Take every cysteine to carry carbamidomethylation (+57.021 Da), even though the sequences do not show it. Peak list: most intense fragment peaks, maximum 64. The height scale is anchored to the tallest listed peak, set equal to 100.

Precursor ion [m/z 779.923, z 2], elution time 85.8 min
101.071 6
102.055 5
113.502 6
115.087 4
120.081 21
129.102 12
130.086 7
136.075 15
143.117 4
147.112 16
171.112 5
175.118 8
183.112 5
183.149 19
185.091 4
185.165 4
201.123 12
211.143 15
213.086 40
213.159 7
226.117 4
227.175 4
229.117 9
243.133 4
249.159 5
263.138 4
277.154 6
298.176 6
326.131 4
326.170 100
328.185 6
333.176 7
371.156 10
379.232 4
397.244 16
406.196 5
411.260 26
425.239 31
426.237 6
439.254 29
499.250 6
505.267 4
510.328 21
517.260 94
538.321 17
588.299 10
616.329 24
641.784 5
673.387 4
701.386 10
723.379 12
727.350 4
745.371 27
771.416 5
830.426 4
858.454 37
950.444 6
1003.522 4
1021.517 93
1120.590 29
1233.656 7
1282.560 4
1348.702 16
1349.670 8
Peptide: LPDLVYLEVPSGEK (99%)
Modifications: none
Chemical formula: C72H115N15O23
Calculated mass: 1557.8290 Da
Matched intensity: 85%
Protein: ARID domain-containing protein (AXG93_3817s1340, A0A176W1Z8)
Protein positions: 148-161
Matched peaks:
102.055	immonium E
129.102	y1-H2O
130.086	y1-NH3
136.075	immonium Y
147.112	y1
183.149	a2
185.091	PS internal
185.165	LV-CO internal
201.123	DL-CO internal
211.143	b2
213.086	PD internal
213.159	LV internal
229.117	DL internal
243.133	LE internal
249.159	YL-CO internal
263.138	VY internal
277.154	YL internal
298.176	a3
326.170	b3
328.185	DLV internal
333.176	y3
371.156	PSGE internal
406.196	YLE internal
411.260	a4
425.239	PDLV internal
439.254	b4
499.250	y5-H2O
505.267	VYLE internal
510.328	a5
517.260	y5
538.321	b5
588.299	PDLVY internal
616.329	y6
673.387	a6
701.386	b6
723.379	y13(2+)
745.371	y7
858.454	y8
1021.517	y9
1120.590	y10
1348.702	y12

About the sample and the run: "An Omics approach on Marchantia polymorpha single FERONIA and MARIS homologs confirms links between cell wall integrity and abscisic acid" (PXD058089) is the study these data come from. Sample species: Marchantia polymorpha. Experimental condition: run type: fraction series; material: thallus with rhizoids; pooled conditions: Tak-1, Tak-2, Mpfer-1, Mpmri-1; extract: strong cation exchange fractionation; fraction: SCX fraction 5. Enzyme: trypsin. Instrument: Q Exactive Plus (fragmentation by HCD).